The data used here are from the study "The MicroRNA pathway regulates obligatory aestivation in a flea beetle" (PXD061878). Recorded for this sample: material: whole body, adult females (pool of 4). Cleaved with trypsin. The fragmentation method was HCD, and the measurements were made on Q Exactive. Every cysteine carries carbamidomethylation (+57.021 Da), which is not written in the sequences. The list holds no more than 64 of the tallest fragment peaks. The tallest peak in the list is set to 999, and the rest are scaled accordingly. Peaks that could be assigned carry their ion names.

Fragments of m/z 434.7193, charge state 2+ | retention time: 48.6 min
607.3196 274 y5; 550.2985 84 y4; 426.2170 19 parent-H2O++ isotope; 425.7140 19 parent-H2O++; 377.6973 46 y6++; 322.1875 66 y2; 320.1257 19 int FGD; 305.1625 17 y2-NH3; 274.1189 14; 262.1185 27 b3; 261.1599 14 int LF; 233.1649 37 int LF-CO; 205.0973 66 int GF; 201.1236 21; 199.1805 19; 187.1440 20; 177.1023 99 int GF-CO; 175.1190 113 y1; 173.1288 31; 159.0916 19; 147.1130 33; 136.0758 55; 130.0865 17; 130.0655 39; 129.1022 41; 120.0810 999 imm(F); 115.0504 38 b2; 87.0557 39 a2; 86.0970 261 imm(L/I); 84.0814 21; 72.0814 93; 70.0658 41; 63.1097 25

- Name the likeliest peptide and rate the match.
  GGFGDLFR [near certain]

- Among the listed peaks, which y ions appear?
  y1, y2, y4, y5 and y6.

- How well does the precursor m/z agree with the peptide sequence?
  Calculation gives m/z 434.7192, hence an error of +0.2 ppm.